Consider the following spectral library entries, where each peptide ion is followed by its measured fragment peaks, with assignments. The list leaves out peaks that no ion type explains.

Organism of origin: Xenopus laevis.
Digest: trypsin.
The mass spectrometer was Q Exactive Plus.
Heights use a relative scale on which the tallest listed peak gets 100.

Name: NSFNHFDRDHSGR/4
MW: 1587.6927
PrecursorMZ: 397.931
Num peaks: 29
110.071 73 imm. H
112.087 3 imm. R-NH3
120.081 50 imm. F
158.092 6 y1-NH3
160.090 5 y3 2+
174.087 9 a2
175.119 15 y1
228.619 7 y4 2+
232.140 16 y2
252.109 11 int. NH
319.172 36 y3
355.671 5 y6-NH3 2+
364.183 15 y6 2+
376.176 32 y9 3+
413.183 3 y7-NH3 2+
414.189 17 y10 3+
421.696 18 y7 2+
456.231 29 y4
463.211 7 y11 3+
486.226 9 y8-H2O 2+
486.721 5 y8-NH3 2+
495.230 61 y8 2+
534.230 8 int. FDRD
555.244 5 y9-NH3 2+
563.759 24 y9 2+
567.243 100 b9 2+
571.259 5 y5
612.272 9 y10-NH3 2+
620.781 18 y10 2+
How sure: 99%

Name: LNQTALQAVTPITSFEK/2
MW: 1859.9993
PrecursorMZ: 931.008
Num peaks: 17
173.092 8 int. TA
228.135 13 b2
243.108 13 int. NQ
356.194 12 b3
457.235 9 b4
510.260 32 y4
528.274 12 b5
611.305 32 y5
641.361 12 b6
821.440 100 y7
922.483 76 y8
1021.557 28 y9
1092.600 60 y10
1203.637 16 y11-NH3
1220.656 38 y11
1333.732 27 y12
1404.757 24 y13
How sure: 99%